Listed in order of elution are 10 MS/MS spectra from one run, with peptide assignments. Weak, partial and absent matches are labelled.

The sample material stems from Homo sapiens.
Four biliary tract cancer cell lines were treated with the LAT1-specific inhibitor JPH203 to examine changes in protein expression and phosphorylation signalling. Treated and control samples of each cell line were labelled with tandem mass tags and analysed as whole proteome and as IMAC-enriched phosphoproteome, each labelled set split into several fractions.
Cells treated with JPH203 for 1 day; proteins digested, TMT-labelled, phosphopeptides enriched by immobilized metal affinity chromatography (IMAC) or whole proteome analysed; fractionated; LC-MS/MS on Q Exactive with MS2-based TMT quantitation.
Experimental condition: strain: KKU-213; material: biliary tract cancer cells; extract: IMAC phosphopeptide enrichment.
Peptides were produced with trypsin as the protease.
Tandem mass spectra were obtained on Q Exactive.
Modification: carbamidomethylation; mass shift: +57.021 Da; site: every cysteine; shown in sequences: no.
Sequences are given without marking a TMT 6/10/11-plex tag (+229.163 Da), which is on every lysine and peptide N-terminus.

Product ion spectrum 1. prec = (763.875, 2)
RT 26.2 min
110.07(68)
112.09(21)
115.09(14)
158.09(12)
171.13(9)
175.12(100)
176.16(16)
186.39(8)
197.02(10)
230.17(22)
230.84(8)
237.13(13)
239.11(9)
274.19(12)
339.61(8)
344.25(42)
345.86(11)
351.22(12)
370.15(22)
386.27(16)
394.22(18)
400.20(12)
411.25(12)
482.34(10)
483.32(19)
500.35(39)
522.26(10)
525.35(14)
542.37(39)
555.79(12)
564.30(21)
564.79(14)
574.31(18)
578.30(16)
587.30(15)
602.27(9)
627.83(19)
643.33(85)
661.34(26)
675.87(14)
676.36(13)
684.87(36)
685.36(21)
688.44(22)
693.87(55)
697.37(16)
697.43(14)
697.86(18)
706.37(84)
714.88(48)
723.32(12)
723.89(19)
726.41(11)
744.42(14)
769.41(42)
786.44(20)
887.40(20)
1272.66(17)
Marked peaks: 175.12 y1, 274.19 y2, 411.25 y3, 574.31 y4, 386.27 b1, 542.37 b2, 786.44 b4, 158.09 y1-NH3, 394.22 y3-NH3, 643.33 y5-H3PO4, 887.40 y7-H3PO4, 522.26 y8-H3PO4++, 525.35 b2-NH3, 769.41 b4-NH3, 578.30 b7-H3PO4++, 627.83 b8-H3PO4++, 714.88 prec-H3PO4++, 237.13 internal HV, 400.20 internal YHV, 110.07 immonium H, 112.09 immonium R-NH3, 230.17 cleaved tag
What it could be: {"RREDS[Phospho]YHVR": 0.99}

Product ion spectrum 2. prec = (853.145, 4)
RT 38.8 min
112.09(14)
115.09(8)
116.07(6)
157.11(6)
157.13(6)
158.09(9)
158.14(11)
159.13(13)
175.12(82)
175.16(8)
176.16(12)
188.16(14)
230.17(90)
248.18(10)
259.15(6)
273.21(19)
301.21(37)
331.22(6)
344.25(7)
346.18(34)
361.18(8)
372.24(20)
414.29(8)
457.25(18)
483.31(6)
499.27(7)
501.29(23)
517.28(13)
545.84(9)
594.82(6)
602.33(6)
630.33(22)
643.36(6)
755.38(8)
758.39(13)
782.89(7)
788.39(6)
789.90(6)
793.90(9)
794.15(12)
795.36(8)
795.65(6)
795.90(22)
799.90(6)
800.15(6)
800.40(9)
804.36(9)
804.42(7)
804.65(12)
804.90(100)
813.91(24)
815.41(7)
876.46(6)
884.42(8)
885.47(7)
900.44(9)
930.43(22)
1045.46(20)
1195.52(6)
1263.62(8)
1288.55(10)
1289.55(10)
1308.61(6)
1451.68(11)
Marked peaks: 175.12 y1, 331.22 y2, 517.28 y4, 259.15 y4++, 301.21 b1, 372.24 b2, 501.29 b3, 630.33 b4, 758.39 b5, 815.41 b6, 930.43 b7, 1045.46 b8, 1288.55 b10, 157.11 y1-H2O, 158.09 y1-NH3, 499.27 y4-H2O, 1289.55 y18-NH3++, 273.21 a1, 344.25 a2, 602.33 a4, 112.09 immonium R-NH3, 230.17 cleaved tag
What it could be: {"AAEEQGDDQDSEKS[Phospho]KPAGS[Phospho]DGERR": 0.35, "AAEEQGDDQDS[Phospho]EKSKPAGS[Phospho]DGERR": 0.30, "AAEEQGDDQDS[Phospho]EKS[Phospho]KPAGSDGERR": 0.30}
Localization is not certain.

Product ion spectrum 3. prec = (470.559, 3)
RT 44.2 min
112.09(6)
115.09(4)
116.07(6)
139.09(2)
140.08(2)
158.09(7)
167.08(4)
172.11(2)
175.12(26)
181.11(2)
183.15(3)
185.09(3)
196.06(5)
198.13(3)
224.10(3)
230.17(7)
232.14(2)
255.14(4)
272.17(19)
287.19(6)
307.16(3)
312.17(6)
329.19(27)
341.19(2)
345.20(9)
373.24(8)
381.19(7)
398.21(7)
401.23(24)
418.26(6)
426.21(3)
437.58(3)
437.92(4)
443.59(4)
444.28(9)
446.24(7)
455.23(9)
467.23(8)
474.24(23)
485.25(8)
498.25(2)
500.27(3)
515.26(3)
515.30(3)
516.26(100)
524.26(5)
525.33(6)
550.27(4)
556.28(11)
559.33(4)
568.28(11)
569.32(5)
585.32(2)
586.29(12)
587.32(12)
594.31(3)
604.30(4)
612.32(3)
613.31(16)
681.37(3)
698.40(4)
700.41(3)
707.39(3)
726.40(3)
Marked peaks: 175.12 y1, 232.14 y2, 329.19 y3, 287.19 b1, 401.23 b2, 516.26 b3, 613.31 b4, 726.40 b5, 158.09 y1-NH3, 312.17 y3-NH3, 398.21 y4-H3PO4, 485.25 y5-H3PO4, 586.29 y6-H3PO4, 498.25 b3-H2O, 373.24 a2, 585.32 a4, 698.40 a5, 112.09 immonium R-NH3, 230.17 cleaved tag
What it could be: {"GNDPLTSS[Phospho]PGR": 0.95, "GNDPLTS[Phospho]SPGR": 0.05}
Localization is not certain.

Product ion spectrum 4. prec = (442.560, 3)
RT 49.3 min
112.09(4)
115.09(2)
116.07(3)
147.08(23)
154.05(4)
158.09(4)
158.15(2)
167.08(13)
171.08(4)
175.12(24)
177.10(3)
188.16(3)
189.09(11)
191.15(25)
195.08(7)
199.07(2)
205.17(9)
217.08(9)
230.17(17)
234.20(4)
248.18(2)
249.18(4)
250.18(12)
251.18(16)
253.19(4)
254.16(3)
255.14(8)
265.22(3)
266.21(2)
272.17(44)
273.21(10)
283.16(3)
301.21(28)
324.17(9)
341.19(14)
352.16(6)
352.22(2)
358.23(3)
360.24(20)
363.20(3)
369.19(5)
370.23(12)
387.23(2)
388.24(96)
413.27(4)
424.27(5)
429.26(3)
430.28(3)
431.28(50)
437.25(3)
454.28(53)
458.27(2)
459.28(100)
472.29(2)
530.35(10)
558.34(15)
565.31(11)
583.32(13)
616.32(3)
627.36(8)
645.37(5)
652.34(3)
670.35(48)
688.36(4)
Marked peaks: 175.12 y1, 272.17 y2, 301.21 b1, 388.24 b2, 459.28 b3, 558.34 b4, 645.37 b5, 158.09 y1-NH3, 254.16 y2-H2O, 255.14 y2-NH3, 341.19 y3-H3PO4, 454.28 y4-H3PO4, 583.32 y5-H3PO4, 670.35 y6-H3PO4, 370.23 b2-H2O, 627.36 b5-H2O, 273.21 a1, 360.24 a2, 431.28 a3, 530.35 a4, 189.09 internal SE-CO, 199.07 internal SE-H2O, 217.08 internal SE, 112.09 immonium R-NH3, 230.17 cleaved tag
What it could be: {"ASAVSELS[Phospho]PR": 0.99}

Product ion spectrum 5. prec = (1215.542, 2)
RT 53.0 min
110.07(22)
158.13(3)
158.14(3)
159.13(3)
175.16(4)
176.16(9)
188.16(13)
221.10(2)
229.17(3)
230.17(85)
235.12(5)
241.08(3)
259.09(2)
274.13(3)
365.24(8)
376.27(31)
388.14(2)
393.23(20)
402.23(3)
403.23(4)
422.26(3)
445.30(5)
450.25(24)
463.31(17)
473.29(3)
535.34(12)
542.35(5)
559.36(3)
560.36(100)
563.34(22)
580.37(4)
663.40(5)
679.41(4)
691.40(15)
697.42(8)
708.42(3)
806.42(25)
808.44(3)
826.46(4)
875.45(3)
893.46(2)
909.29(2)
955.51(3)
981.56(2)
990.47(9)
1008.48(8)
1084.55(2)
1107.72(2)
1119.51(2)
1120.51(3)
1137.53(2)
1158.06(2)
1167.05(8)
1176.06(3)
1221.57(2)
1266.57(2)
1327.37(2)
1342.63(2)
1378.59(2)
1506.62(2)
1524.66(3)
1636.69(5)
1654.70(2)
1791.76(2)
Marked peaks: 376.27 y1, 463.31 y2, 560.36 y3, 697.42 y4, 826.46 y5, 955.51 y6, 1084.55 y7, 1342.63 y9, 393.23 b1, 450.25 b2, 563.34 b3, 691.40 b4, 806.42 b5, 445.30 y2-H2O, 542.35 y3-H2O, 679.41 y4-H2O, 808.44 y5-H2O, 875.45 b6-H3PO4, 990.47 b7-H3PO4, 1119.51 b8-H3PO4, 365.24 a1, 422.26 a2, 535.34 a3, 663.40 a4, 235.12 internal HP, 241.08 internal EE-H2O, 259.09 internal EE, 388.14 internal EEE, 110.07 immonium H, 230.17 cleaved tag, 1120.51 b8-H3PO4 isotope
What it could be: {"YGLQDS[Phospho]DEEEEEHPSK": 0.99}

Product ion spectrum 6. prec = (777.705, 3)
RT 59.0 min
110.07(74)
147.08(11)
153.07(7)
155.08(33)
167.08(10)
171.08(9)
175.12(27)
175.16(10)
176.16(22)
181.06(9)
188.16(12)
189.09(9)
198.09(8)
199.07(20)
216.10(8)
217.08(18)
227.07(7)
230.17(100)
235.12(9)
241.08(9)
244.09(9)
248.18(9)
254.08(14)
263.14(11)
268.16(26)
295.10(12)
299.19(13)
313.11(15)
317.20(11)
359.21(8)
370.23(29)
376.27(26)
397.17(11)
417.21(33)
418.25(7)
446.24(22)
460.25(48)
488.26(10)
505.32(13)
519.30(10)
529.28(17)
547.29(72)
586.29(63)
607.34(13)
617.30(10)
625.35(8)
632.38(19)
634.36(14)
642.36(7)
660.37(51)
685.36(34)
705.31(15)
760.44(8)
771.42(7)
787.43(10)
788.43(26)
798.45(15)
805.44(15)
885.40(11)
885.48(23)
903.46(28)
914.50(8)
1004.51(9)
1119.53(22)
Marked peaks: 175.12 y1, 460.25 y4, 317.20 b1, 446.24 b2, 547.29 b3, 660.37 b4, 788.43 b5, 903.46 b6, 1004.51 b7, 1119.53 b8, 586.29 y6-H3PO4, 685.36 y7-H3PO4, 798.45 y8-H3PO4, 885.48 y9-H3PO4, 529.28 b3-H2O, 642.36 b4-H2O, 418.25 a2, 519.30 a3, 632.38 a4, 760.44 a5, 230.17 cleaved tag
What it could be: {"SETIQDTDTQSLVGS[Phospho]PSTR": 0.99}

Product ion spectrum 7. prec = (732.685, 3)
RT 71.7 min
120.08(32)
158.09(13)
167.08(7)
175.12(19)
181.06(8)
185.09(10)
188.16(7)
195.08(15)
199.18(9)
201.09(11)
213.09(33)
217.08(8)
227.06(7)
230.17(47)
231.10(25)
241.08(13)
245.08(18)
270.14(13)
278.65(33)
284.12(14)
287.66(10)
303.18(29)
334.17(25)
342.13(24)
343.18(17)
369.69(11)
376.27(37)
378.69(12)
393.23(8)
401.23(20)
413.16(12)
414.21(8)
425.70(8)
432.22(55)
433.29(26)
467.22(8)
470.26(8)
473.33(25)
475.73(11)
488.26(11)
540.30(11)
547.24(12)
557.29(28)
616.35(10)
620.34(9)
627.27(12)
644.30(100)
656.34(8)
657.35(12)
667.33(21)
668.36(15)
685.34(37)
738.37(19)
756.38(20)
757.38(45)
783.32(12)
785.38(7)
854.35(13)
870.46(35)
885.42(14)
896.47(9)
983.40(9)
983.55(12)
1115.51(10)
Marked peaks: 175.12 y1, 303.18 y3, 432.22 y4, 547.24 y5, 644.30 y6, 757.38 y7, 870.46 y8, 983.55 y9, 401.23 b3, 488.26 b4, 783.32 b6, 854.35 b7, 983.40 b8, 158.09 y1-NH3, 414.21 y4-H2O, 627.27 y6-NH3, 470.26 b4-H2O, 557.29 b5-H3PO4, 685.34 b6-H3PO4, 756.38 b7-H3PO4, 885.42 b8-H3PO4, 1115.51 b10-H3PO4, 185.09 internal PD-CO, 201.09 internal AE, 213.09 internal PD, 217.08 internal DE-CO, 227.06 internal DE-H2O, 231.10 internal ET, 245.08 internal DE, 342.13 internal PDE, 413.16 internal PDEA, 230.17 cleaved tag
What it could be: {"GGGSS[Phospho]QAETELLIPDEAGR": 0.90, "GGGS[Phospho]SQAETELLIPDEAGR": 0.05}
Localization is not certain.

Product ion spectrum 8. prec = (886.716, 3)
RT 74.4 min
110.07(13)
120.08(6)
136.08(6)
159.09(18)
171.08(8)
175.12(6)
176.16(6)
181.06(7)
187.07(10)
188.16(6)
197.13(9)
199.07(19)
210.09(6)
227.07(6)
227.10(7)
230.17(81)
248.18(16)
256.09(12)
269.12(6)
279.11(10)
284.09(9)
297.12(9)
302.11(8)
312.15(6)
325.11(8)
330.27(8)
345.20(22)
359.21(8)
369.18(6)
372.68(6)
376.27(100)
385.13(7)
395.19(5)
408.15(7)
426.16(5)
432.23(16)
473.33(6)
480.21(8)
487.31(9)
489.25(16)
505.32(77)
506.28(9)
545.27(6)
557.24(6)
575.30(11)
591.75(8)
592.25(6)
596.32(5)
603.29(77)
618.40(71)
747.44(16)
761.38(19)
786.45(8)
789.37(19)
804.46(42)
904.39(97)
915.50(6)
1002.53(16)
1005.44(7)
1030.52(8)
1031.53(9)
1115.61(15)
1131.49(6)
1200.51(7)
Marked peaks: 376.27 y1, 505.32 y2, 618.40 y3, 747.44 y4, 804.46 y5, 345.20 b1, 432.23 b2, 489.25 b3, 603.29 b4, 789.37 b5, 904.39 b6, 1005.44 b7, 487.31 y2-H2O, 786.45 y5-H2O, 915.50 y6-H2O, 1002.53 y7-H3PO4, 1115.61 y8-H3PO4, 1131.49 b9-H3PO4, 575.30 a4, 761.38 a5, 187.07 internal EG, 302.11 internal WD, 159.09 immonium W, 230.17 cleaved tag
What it could be: {"DSGNWDTS[Phospho]GSELS[Phospho]EGELEK": 0.70, "DSGNWDTSGS[Phospho]ELS[Phospho]EGELEK": 0.25}
Localization is not certain.

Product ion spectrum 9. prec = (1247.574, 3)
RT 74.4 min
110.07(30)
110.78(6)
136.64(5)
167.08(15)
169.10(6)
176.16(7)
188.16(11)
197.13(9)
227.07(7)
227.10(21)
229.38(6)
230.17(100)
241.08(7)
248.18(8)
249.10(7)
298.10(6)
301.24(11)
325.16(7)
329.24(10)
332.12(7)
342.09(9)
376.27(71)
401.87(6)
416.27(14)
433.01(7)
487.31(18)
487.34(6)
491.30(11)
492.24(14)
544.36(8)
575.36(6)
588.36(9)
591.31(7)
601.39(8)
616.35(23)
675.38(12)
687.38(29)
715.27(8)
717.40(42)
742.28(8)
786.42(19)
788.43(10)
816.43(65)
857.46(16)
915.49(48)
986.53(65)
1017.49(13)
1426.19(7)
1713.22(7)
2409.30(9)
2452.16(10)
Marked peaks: 376.27 y1, 491.30 y2, 717.40 y4, 329.24 b1, 416.27 b2, 487.31 b3, 616.35 b4, 687.38 b5, 816.43 b6, 915.49 b7, 986.53 b8, 786.42 y5-H3PO4, 857.46 y6-H3PO4, 1017.49 y7-H3PO4, 301.24 a1, 588.36 a4, 788.43 a6, 169.10 internal AP, 197.13 internal PV, 227.10 internal PE, 298.10 internal HC, 110.07 immonium H, 230.17 cleaved tag
What it could be: {"VSAEAEVAPVS[Phospho]PEVTQEVVEEHCAS[Phospho]PEDK": 0.85, "VSAEAEVAPVSPEVT[Phospho]QEVVEEHCAS[Phospho]PEDK": 0.10}
Localization is not certain.

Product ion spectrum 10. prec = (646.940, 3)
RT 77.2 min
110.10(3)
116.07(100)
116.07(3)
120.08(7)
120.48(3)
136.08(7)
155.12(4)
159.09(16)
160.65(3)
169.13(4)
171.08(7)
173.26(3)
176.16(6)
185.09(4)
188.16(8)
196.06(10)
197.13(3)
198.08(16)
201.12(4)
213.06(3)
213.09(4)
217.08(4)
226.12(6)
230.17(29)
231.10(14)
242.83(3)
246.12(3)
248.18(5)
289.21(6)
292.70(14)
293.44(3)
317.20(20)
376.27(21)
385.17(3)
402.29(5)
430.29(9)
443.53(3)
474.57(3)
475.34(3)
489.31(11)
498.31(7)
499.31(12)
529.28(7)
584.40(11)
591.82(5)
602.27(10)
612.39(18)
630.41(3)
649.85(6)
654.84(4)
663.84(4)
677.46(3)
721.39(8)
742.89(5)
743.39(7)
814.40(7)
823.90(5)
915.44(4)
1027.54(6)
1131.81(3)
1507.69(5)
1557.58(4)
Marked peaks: 116.07 y1, 231.10 y2, 317.20 b1, 430.29 b2, 630.41 b4, 213.09 y2-H2O, 499.31 b3-H2O, 612.39 b4-H2O, 289.21 a1, 402.29 a2, 159.09 immonium W, 230.17 cleaved tag
What it could be: {"SLSLES[Phospho]T[Phospho]DRGSWDP": 0.25, "SLSLES[Phospho]TDRGS[Phospho]WDP": 0.25, "SLS[Phospho]LES[Phospho]TDRGSWDP": 0.15, "SLSLEST[Phospho]DRGS[Phospho]WDP": 0.10, "anything else": 0.25}
Localization is not certain.